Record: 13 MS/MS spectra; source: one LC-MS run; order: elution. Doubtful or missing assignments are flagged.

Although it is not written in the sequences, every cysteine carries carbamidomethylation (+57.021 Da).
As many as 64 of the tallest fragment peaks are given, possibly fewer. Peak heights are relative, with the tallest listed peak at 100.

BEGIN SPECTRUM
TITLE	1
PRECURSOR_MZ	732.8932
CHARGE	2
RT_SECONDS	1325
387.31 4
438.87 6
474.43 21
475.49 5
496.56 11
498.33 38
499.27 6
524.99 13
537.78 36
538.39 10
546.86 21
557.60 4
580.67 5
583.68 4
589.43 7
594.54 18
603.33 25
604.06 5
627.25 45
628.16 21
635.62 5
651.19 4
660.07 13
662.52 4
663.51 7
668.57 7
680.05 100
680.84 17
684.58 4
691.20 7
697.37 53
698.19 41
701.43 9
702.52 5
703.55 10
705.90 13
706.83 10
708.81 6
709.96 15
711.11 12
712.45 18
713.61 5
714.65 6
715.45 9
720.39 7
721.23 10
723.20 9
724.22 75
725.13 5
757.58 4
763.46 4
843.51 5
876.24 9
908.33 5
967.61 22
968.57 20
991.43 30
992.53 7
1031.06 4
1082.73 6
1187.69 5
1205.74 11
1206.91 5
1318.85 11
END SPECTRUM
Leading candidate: RPEDHQIDTLLK [confident, 99%]
Formula: C63H105N19O21
Intensity explained: 32%
Fragment annotation: 474.43: y4, 589.43: y5 +D, 967.61: y8 +HQI, 1082.73: y9 +D, 498.33: b4, 763.46: b6 +HQ, 991.43: b8 +ID, 496.56: b8++, 546.86: b9++ +T, 1205.74: b10 +L, 1318.85: b11 +L, 660.07: b11++, 684.58: y6-H2O, 1187.69: b10-H2O, 724.22: p-H2O++, 475.49: y4 iso1, 499.27: b4 iso1, 992.53: b8 iso1, 1206.91: b10 iso1

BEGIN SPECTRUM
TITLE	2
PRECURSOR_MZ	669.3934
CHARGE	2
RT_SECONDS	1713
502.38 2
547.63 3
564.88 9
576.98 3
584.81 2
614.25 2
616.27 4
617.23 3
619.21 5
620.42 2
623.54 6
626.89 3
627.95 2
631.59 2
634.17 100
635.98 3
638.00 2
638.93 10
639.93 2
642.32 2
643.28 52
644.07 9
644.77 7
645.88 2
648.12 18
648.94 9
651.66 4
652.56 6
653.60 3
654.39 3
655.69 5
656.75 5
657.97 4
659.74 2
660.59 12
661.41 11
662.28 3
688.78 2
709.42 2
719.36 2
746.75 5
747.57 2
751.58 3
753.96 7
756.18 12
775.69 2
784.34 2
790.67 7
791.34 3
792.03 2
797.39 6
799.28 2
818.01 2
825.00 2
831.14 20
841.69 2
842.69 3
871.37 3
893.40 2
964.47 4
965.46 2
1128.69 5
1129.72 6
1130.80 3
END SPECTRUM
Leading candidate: HAGATSIVVEILK [probable, 90%]
Formula: C60H104N16O18
Intensity explained: 6%
Fragment annotation: 502.38: y4, 1129.72: y11, 719.36: b8-H2O, 660.59: p-H2O++, 1130.80: y11 iso1

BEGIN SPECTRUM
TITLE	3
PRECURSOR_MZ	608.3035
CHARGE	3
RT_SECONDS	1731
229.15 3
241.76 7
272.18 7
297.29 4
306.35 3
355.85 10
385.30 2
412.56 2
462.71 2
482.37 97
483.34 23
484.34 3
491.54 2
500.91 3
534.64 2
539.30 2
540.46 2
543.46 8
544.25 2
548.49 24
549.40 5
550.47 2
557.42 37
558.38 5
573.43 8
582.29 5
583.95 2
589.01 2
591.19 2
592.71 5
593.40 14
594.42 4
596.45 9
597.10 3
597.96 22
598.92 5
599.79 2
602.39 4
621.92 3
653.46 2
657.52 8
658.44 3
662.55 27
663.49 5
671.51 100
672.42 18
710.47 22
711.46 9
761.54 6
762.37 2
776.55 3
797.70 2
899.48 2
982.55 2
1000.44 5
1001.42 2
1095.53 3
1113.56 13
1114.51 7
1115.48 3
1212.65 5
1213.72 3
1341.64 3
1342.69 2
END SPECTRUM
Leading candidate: DWTEHTETIVEPLPR [confident, 99%]
Formula: C81H123N21O27
Intensity explained: 77%
Fragment annotation: 272.18: y2 +PR, 385.30: y3 +L, 482.37: y4 +P, 241.76: y4++, 306.35: y5++ +E, 710.47: y6 +V, 355.85: y6++, 761.54: y13++, 899.48: b7, 1000.44: b8 +T, 500.91: b8++, 1113.56: b9 +I, 557.42: b9++, 1212.65: b10 +V, 1341.64: b11 +E, 671.51: b11++, 776.55: b13++ +PL, 593.40: y5-H2O, 1095.53: b9-H2O, 548.49: b9-H2O++, 597.96: b10-H2O++, 662.55: b11-H2O++, 483.34: y4 iso1, 711.46: y6 iso1, 1001.42: b8 iso1, 1114.51: b9 iso1, 1213.72: b10 iso1, 1342.69: b11 iso1

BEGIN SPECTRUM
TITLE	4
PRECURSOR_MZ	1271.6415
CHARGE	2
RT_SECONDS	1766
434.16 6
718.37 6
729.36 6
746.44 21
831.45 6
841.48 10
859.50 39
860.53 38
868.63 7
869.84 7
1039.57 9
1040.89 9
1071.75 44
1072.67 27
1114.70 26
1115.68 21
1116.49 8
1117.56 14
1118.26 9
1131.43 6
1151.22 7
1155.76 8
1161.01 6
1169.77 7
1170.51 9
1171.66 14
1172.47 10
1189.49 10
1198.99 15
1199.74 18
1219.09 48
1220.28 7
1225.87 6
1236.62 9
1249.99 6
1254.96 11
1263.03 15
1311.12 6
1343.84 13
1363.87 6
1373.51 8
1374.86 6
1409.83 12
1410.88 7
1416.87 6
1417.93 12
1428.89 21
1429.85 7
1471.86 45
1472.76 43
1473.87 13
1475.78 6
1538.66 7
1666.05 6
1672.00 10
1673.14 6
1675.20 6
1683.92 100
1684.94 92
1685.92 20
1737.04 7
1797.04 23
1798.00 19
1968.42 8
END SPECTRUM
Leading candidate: FGHFSGIIPDGATQPEINTLHYK [likely, 70%]; alternatively FGHFSGIIPDGATQPEINTIHYK [unlikely, 20%]
Mass alone cannot separate the I and L versions.
Fragment annotation (best match): 1114.70: y9, 1343.84: y11 +TQ, 1471.86: y13 +GA, 1683.92: y15 +PD, 1797.04: y16 +I, 1169.77: y21++, 746.44: b7, 859.50: b8 +I, 1071.75: b10 +PD, 1199.74: b12 +GA, 1428.89: b14 +TQ, 1198.99: b22++, 1225.87: y10-NH3, 1666.05: y15-H2O, 841.48: b8-H2O, 718.37: a7, 831.45: a8, 1171.66: a12, 1263.03: p-H2O++, 1072.67: b10 iso1, 1115.68: y9 iso1, 1429.85: b14 iso1, 1472.76: y13 iso1, 1684.94: y15 iso1, 1798.00: y16 iso1

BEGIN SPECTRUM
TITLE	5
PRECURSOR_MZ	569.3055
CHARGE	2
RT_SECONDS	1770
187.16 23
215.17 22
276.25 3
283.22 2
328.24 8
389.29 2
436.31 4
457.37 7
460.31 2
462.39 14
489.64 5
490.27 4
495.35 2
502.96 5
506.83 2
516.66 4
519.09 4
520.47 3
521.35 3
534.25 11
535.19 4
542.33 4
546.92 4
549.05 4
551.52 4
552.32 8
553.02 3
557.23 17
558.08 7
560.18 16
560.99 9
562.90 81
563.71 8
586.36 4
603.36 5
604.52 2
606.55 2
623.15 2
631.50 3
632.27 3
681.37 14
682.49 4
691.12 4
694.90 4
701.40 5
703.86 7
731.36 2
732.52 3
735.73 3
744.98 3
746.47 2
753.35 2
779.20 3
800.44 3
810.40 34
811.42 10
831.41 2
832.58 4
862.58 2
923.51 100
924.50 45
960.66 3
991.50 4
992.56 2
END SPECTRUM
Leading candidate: TLLEEYIEK [confident, 99%]
Formula: C52H84N10O18
Intensity explained: 58%
Fragment annotation: 276.25: y2 +EK, 389.29: y3 +I, 552.32: y4 +Y, 681.37: y5 +E, 810.40: y6 +E, 923.51: y7 +L, 462.39: y7++, 215.17: b2 +TL, 328.24: b3 +L, 457.37: b4 +E, 586.36: b5 +E, 862.58: b7 +YI, 991.50: b8 +E, 534.25: y4-H2O, 731.36: b6-H2O, 187.16: a2, 560.18: p-H2O++, 535.19: y4-H2O iso1, 682.49: y5 iso1, 811.42: y6 iso1, 924.50: y7 iso1, 992.56: b8 iso1

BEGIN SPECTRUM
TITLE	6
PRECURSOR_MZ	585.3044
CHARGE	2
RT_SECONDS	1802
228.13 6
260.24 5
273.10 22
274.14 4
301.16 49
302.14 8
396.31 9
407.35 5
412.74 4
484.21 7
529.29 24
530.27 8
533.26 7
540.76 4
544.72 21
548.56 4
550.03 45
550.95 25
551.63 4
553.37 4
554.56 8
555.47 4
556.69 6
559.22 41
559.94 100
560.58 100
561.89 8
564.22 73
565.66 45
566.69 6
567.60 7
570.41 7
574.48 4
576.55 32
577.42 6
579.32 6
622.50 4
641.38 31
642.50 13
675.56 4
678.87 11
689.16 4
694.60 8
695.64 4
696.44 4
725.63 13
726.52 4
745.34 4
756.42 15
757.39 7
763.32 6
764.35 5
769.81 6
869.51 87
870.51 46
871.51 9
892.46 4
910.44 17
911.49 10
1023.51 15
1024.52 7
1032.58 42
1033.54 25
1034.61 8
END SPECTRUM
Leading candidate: HYLDSFFLK [confident, 99%]
Formula: C58H80N12O14
Intensity explained: 43%
Fragment annotation: 260.24: y2 +LK, 407.35: y3 +F, 641.38: y5 +SF, 756.42: y6 +D, 869.51: y7 +L, 1032.58: y8 +Y, 301.16: b2 +HY, 529.29: b4 +LD, 763.32: b6 +SF, 910.44: b7 +F, 1023.51: b8 +L, 396.31: b3-H2O, 745.34: b6-H2O, 892.46: b7-H2O, 273.10: a2, 576.55: p-H2O++, 530.27: b4 iso1, 642.50: y5 iso1, 757.39: y6 iso1, 870.51: y7 iso1, 911.49: b7 iso1, 1024.52: b8 iso1, 1033.54: y8 iso1

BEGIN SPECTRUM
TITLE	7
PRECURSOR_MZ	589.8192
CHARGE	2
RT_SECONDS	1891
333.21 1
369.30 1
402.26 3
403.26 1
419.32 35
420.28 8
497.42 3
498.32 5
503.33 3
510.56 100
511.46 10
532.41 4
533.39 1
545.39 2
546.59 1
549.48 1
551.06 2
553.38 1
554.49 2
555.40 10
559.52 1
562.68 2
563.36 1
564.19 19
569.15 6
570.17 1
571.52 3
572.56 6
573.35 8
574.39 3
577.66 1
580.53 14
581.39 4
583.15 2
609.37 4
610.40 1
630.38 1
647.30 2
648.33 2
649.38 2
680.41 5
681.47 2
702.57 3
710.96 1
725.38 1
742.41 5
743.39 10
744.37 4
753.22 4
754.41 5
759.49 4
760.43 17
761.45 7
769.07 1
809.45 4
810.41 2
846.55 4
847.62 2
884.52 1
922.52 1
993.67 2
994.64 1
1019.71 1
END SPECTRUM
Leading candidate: ANFSGIGIPFR [confident, 99%]
Formula: C55H83N15O14
Intensity explained: 32%
Fragment annotation: 419.32: y3 +PFR, 532.41: y4 +I, 702.57: y6 +IG, 759.49: y7 +G, 846.55: y8 +S, 993.67: y9 +F, 497.42: y9++, 420.28: b4, 760.43: b8, 573.35: b6-NH3, 743.39: b8-NH3, 533.39: y4 iso1, 574.39: b6-NH3 iso1, 744.37: b8-NH3 iso1, 761.45: b8 iso1, 847.62: y8 iso1, 994.64: y9 iso1

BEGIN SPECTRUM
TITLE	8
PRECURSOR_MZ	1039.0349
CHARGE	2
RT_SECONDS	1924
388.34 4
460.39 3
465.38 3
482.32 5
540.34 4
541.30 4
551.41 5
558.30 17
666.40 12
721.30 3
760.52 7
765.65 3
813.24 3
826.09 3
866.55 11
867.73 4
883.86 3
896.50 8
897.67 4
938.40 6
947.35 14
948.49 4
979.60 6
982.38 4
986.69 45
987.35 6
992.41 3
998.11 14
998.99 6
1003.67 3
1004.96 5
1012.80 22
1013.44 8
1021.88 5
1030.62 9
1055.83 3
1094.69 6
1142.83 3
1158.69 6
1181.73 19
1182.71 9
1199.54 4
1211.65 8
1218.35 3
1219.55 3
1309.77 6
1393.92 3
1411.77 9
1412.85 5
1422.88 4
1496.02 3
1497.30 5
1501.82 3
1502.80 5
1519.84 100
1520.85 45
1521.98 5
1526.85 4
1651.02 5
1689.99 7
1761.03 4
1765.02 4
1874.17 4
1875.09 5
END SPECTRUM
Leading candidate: IAQNMPLQSDITVDYALGK [confident, 99%]
Formula: C91H149N23O30S
Intensity explained: 62%
Fragment annotation: 388.34: y4, 551.41: y5 +Y, 666.40: y6 +D, 866.55: y8 +TV, 979.60: y9 +I, 1094.69: y10 +D, 1181.73: y11 +S, 1309.77: y12 +Q, 1422.88: y13 +L, 1519.84: y14 +P, 760.52: y14++, 1651.02: y15 +M, 826.09: y15++, 1765.02: y16 +N, 947.35: y17++ +Q, 558.30: b5, 896.50: b8 +PLQ, 1211.65: b11 +SDI, 1411.77: b13 +TV, 1526.85: b14 +D, 1689.99: b15 +Y, 1761.03: b16 +A, 1501.82: y14-H2O, 1502.80: y14-NH3, 540.34: b5-H2O, 541.30: b5-NH3, 867.73: y8 iso1, 897.67: b8 iso1, 1182.71: y11 iso1, 1412.85: b13 iso1, 1520.85: y14 iso1

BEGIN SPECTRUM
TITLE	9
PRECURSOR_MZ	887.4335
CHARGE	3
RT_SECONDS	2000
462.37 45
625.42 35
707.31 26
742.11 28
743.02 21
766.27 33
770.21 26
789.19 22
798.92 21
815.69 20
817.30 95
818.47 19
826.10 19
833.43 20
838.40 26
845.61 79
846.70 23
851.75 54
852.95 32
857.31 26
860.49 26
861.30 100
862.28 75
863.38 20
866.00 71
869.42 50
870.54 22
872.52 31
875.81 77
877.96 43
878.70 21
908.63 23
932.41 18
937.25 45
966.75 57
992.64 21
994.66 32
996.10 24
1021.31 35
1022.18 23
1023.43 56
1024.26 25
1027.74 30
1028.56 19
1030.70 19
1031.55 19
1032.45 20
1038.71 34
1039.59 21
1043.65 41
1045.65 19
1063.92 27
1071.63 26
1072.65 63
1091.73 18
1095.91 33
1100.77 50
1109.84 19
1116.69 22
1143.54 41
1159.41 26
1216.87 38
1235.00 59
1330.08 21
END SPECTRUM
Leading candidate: MVLVGATASQIEETAEGQGYYSTVR [confident, 99%]
Formula: C114H182N30O41S
Intensity explained: 20%
Fragment annotation: 462.37: y4, 625.42: y5 +Y, 845.61: y7 +GY, 1030.70: y9 +GQ, 851.75: y15++, 1045.65: y19++, 1109.84: y21++ +GA, 1071.63: b11, 908.63: b18++, 937.25: b19++ +G, 1143.54: b22++ +YYS, 1159.41: y22++ or y10, 846.70: y7 iso1

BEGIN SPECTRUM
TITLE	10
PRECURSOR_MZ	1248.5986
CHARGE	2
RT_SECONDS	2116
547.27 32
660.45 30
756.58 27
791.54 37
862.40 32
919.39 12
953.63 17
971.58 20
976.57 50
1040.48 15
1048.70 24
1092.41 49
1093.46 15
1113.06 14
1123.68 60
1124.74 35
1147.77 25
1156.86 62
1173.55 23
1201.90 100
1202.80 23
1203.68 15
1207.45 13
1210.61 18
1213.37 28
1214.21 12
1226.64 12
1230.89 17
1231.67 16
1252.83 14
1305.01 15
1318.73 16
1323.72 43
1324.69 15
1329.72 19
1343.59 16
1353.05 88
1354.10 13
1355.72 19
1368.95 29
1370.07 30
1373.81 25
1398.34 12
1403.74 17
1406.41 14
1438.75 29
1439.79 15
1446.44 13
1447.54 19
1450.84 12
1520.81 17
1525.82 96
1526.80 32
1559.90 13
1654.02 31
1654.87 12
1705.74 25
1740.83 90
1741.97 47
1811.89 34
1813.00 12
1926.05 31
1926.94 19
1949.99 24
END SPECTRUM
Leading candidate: ALSEGLNASQSDAEFNAMLAESIK [confident, 99%]
Formula: C105H170N28O40S
Intensity explained: 65%
Fragment annotation: 547.27: y5, 660.45: y6 +L, 791.54: y7 +M, 862.40: y8 +A, 976.57: y9 +N, 1123.68: y10 +F, 1323.72: y12 +AE, 1438.75: y13 +D, 1525.82: y14 +S, 1654.02: y15 +Q, 1740.83: y16 +S, 1811.89: y17 +A, 1926.05: y18 +N, 1048.70: y20++ +GL, 1113.06: y21++ +E, 1156.86: y22++ +S, 1213.37: y23++ +L, 756.58: b8, 971.58: b10 +SQ, 1173.55: b12 +SD, 1373.81: b14 +AE, 1520.81: b15 +F, 1705.74: b17 +NA, 1949.99: b19 +ML, 1147.77: y22-H2O++, 953.63: b10-H2O, 1040.48: b11-H2O, 1226.64: b13-H2O, 1355.72: b14-H2O, 1124.74: y10 iso1, 1324.69: y12 iso1, 1439.79: y13 iso1, 1526.80: y14 iso1, 1654.87: y15 iso1, 1741.97: y16 iso1, 1813.00: y17 iso1, 1926.94: y18 iso1

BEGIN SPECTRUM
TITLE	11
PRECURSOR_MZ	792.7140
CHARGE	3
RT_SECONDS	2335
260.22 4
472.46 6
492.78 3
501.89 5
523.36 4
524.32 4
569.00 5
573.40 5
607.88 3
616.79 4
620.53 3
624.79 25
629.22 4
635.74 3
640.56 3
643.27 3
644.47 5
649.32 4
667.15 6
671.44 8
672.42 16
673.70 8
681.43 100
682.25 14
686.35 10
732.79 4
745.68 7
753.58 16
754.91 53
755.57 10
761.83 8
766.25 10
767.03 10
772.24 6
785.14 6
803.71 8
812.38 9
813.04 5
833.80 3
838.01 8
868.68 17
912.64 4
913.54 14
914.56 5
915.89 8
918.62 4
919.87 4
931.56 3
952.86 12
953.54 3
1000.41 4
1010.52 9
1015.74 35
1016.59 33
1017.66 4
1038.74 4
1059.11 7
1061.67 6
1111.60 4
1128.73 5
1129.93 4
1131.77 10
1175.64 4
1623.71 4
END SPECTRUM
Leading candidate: GM[+15.9949]EHGM[+15.9949]EPTDMLFDPLALVIK [possible, 60%]; alternatively GM[+15.9949]EHGMEPTDM[+15.9949]LFDPLALVIK [unlikely, 20%]; alternatively GMEHGM[+15.9949]EPTDM[+15.9949]LFDPLALVIK [unlikely, 10%]
These differ only in where the modification sits.
Fragment annotation (best match): 260.22: y2 +IK, 472.46: y4 +LV, 753.58: y7 +PLA, 868.68: y8 +D, 1015.74: y9 +F, 1128.73: y10 +L, 501.89: b9++, 624.79: b11++ +DM, 681.43: b12++ +L, 754.91: b13++ +F, 1623.71: b14 +D, 812.38: b14++, 952.86: b17++ +PLA, 1059.11: b19++ +LV, 672.42: b12-H2O++

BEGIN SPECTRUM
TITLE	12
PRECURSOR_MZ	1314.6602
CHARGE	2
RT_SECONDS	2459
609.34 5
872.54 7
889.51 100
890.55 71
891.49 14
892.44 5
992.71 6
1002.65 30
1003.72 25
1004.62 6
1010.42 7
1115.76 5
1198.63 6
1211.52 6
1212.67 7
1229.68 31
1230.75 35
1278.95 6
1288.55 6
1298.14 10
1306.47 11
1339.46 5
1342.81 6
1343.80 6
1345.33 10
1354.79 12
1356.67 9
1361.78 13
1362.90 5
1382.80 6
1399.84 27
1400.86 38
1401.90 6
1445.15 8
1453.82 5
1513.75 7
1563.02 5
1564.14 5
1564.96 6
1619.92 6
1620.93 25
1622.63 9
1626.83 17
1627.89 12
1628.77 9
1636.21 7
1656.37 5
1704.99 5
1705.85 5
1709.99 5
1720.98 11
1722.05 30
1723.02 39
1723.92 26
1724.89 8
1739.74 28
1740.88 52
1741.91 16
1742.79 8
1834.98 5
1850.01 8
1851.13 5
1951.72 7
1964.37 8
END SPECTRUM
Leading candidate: YANMDALETGYGINLLPLATFANR [probable, 90%]
Formula: C118H182N30O36S
Intensity explained: 46%
Fragment annotation: 889.51: y8, 1002.65: y9 +L, 1115.76: y10 +L, 1342.81: y12 +IN, 1399.84: y13 +G, 1563.02: y14 +Y, 1619.92: y15 +G, 1720.98: y16 +T, 1850.01: y17 +E, 1513.75: b14, 1626.83: b15 +L, 1739.74: b16 +L, 872.54: y8-NH3, 1211.52: b11-H2O, 1722.05: b16-H2O, 1229.68: y11 or b11, 890.55: y8 iso1, 1343.80: y12 iso1, 1564.14: y14 iso1, 1627.89: b15 iso1, 1851.13: y17 iso1

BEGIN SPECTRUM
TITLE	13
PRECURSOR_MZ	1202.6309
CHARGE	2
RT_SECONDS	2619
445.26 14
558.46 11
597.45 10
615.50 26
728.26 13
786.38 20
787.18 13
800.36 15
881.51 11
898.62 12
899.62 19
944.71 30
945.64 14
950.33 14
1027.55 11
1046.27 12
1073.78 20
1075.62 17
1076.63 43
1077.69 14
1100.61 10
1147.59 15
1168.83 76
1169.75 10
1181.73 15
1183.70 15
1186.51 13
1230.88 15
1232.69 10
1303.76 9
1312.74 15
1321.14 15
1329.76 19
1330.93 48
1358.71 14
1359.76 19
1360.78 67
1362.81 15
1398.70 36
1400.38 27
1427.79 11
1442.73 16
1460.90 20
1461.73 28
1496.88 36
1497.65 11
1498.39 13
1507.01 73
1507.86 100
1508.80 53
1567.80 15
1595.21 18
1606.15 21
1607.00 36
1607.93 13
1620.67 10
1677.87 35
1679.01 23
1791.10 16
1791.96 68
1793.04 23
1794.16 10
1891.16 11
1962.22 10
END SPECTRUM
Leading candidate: LDTNAVNAVFGNIMSADILNAIK [confident, 99%]
Formula: C105H174N28O34S
Intensity explained: 25%
Fragment annotation: 445.26: y4, 558.46: y5 +L, 786.38: y7 +DI, 944.71: y9 +SA, 1075.62: y10 +M, 1359.76: y13 +GNI, 1507.01: y14 +F, 1606.15: y15 +V, 1791.10: y17 +NA, 728.26: b7, 898.62: b9 +AV, 1329.76: b13, 1460.90: b14 +M, 597.45: b6-NH3, 881.51: b9-NH3, 1027.55: b10-H2O, 1312.74: b13-NH3, 1442.73: b14-H2O, 945.64: y9 iso1

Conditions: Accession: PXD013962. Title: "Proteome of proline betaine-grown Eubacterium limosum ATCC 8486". The sample was obtained from Eubacterium limosum. Anaerobic cultures harvested at OD600 0.45; cryogrinding, RIPA and urea/thiourea lysis, TCA precipitation, trypsin digestion; 2D LC (high-pH C18, 8 fractions, then low-pH C18) on Orbitrap Fusion with CID/ETD ion-trap MS2. Sample details: strain: ATCC 8486; material: cells; medium: defined medium with 50 mM proline betaine; treatment: growth substrate proline betaine. enzyme=trypsin. Spectra from Orbitrap Fusion. The fragment scans are low resolution (about ±0.5 m/z).